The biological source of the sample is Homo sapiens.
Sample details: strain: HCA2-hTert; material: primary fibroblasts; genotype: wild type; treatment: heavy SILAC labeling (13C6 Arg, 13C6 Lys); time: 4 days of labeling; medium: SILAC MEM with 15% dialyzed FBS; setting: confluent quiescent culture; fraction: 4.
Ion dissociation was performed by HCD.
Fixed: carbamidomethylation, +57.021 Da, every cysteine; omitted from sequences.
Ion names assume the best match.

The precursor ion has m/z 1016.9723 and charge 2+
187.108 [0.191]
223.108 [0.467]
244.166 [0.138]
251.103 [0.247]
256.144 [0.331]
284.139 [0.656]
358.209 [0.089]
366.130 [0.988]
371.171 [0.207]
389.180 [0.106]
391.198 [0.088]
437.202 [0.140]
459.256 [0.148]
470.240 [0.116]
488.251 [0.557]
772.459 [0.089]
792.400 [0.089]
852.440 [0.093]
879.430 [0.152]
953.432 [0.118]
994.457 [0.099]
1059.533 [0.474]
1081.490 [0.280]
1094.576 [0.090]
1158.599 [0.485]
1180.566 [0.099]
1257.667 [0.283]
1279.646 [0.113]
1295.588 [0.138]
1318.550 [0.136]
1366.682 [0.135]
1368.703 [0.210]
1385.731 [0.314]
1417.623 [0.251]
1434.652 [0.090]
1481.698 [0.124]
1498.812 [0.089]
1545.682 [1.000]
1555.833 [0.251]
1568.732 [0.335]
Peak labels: 391.198 (y_3+ +WSV); 488.251 (y_4+ +P); 852.440 (y_7+ +HVQ); 1279.646 (y_11+); 1366.682 (y_12+ +S); 1481.698 (y_13+ +D); 1568.732 (y_14+ +S); 251.103 (b_2+ +SY); 366.130 (b_3+ +D); 1318.550 (b_12+); 1417.623 (b_13+ +V); 1545.682 (b_14+ +Q); 187.108 (y_2-H2O+); 470.240 (y_4-H2O+); 223.108 (a_2+); 256.144 (internal PW-CO); 284.139 (internal PW); 371.171 (internal PWS)
Likeliest peptide: SYDVSDSGQLEHVQPWSV
Est. probability: 0.99
Modified residues: none; Theoretical neutral mass: 2031.9174 Da; Error: +6.2 ppm; Intensity explained: 60%; Protein: ATP-dependent 6-phosphofructokinase, platelet type (PFKP, Q01813); Position in protein: 767-784; Observed mass: 2031.930 Da